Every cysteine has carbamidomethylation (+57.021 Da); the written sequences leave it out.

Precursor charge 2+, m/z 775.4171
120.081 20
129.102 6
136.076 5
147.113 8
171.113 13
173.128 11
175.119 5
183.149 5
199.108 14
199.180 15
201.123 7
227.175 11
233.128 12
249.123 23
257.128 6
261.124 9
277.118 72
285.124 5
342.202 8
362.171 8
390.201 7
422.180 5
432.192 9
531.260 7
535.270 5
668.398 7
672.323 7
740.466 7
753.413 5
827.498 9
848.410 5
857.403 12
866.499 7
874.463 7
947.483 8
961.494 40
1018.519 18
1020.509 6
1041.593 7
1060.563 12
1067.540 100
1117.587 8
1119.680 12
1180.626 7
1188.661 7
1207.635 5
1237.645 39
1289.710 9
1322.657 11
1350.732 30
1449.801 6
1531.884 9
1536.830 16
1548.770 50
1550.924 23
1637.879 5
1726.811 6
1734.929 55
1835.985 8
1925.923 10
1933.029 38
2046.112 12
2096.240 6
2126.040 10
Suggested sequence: [Delta:H(2)C(2)]-SFTFDVSPLVVNAK (35%)
Assigned peaks: 120.081 -> imm F; 233.128 -> a2; 827.498 -> y8; 1289.710 -> y12; 261.124 -> b2; 362.171 -> b3; 147.113 -> y1; 1188.661 -> y11; 1041.593 -> y10; 201.123 -> y2-NH3; 740.466 -> y7; 1020.509 -> b9; 129.102 -> y1-H2O

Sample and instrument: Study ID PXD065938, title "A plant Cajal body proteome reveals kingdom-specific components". Taxonomy: Nicotiana benthamiana. Experimental condition: material: leaf nuclear fractions and isolated Cajal bodies; extract: fluorescence-activated sorted nuclei and particles, crosslink reversed; method: label-free, Orbitrap Exploris 480, top20 HCD; pooled peak list. Protein cleavage by trypsin. Fragment m/z values are singly charged equivalents where a charge could be assigned, and as recorded otherwise.